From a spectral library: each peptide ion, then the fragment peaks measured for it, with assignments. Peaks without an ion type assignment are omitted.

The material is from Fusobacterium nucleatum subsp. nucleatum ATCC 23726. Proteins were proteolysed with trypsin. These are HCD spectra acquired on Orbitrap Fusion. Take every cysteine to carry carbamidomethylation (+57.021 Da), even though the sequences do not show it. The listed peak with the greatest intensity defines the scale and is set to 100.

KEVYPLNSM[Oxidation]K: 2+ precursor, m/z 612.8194
129.102 100 y1-H2O
130.086 7 y1-NH3
136.076 9 imm. Y
147.113 11 y1
230.151 8 a2
240.135 38 b2-H2O
241.121 15 b2-NH3
258.146 24 b2
294.151 7 y2
317.184 9 y3-CH4SO
325.188 12 internal-PLN
329.215 3 a3
339.204 15 b3-H2O
340.192 12 b3-NH3
357.216 20 b3
381.184 12 y3
412.219 6 internal-PLNS
431.227 13 y4-CH4SO
475.251 5 y8-H2O^2
492.282 11 a4
495.230 14 y4
502.267 5 b4-H2O
503.256 4 b4-NH3
520.279 22 b4
544.313 5 y5-CH4SO
580.821 20 parent-CH4SO^2
608.311 5 y5
641.364 81 y6-CH4SO
687.345 6 y6-H2O
688.342 8 y6-NH3
705.362 70 y6
730.407 6 b6
804.426 34 y7-CH4SO
868.425 27 y7
903.494 28 y8-CH4SO
967.489 17 y8
1014.530 8 b9-CH4SO
1032.536 30 y9-CH4SO
1078.542 3 b9
1096.535 11 y9
ID confidence: confident

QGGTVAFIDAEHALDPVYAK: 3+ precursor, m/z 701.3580
158.092 4 a2
159.076 4 internal-GT
168.077 6 b2-H2O
169.061 8 b2-NH3
169.133 9 internal-PV-CO
186.088 9 b2
191.118 7 internal-AF-CO
197.129 10 internal-PV
200.140 6 y2-H2O
201.125 4 y2-NH3
209.104 5 internal-HA
218.150 37 y2
219.113 10 internal-AF
226.084 5 b3-NH3
243.109 5 b3
267.110 4 internal-EH
312.157 4 internal-DPV
326.148 10 b4-H2O
327.132 44 b4-NH3
338.148 7 internal-AEH
344.159 4 b4
360.194 13 internal-PVY
376.187 7 internal-FID
381.212 55 y3
425.216 10 b5-H2O
426.203 18 b5-NH3
431.234 9 internal-PVYA
437.217 17 internal-HALD
447.225 7 internal-AFID
453.179 4 internal-DAEH
496.254 15 b6-H2O
497.245 15 b6-NH3
507.276 13 y9^2
577.338 100 y5
604.793 19 b12-H2O^2
607.320 7 y11^2
640.312 14 b13-H2O^2
643.325 15 b7-H2O
664.834 9 y12^2
692.367 13 y6
695.357 6 parent-H2O^3
721.376 9 y13^2
754.366 35 b15-H2O^2
794.908 12 y14^2
802.893 5 b16-H2O^2
805.449 19 y7
830.427 16 y15^2
852.431 5 b17-H2O^2
871.438 14 b9-H2O
876.489 29 y8
942.476 7 b10-H2O
1071.517 22 b11-H2O
1142.593 7 y10
1208.593 7 b12-H2O
1213.624 7 y11
1279.632 10 b13-H2O
1328.657 13 y12
1441.754 5 y13
ID confidence: confident

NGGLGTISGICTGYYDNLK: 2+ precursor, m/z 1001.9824
171.113 4 internal-GL
172.072 54 b2
212.067 11 b3-NH3
228.135 8 internal-NL
229.094 100 b3
254.151 11 internal-LGT-H2O
260.197 8 y2
272.162 6 internal-LGT
314.183 11 a4
325.151 9 b4-NH3
342.179 19 b4
357.216 7 y3-NH3
359.192 5 internal-GTIS
374.242 27 y3
381.187 6 b5-H2O
382.175 10 b5-NH3
393.142 8 internal-YDN
472.249 12 a6
482.236 32 b6-H2O
489.268 33 y4
500.248 8 b6
595.320 13 b7-H2O
635.307 8 y5-NH3
652.331 47 y5
682.352 6 b8-H2O
815.394 18 y6
872.417 39 y7
973.466 33 y8
1115.488 5 y9-H2O
1116.475 12 y9-NH3
1133.495 63 y9
1246.576 15 y10
1286.583 4 y11-NH3
1303.601 45 y11
1372.633 7 y12-H2O
1373.611 10 y12-NH3
1390.632 82 y12
1503.714 22 y13
1604.751 8 y14
1661.786 19 y15
ID confidence: confident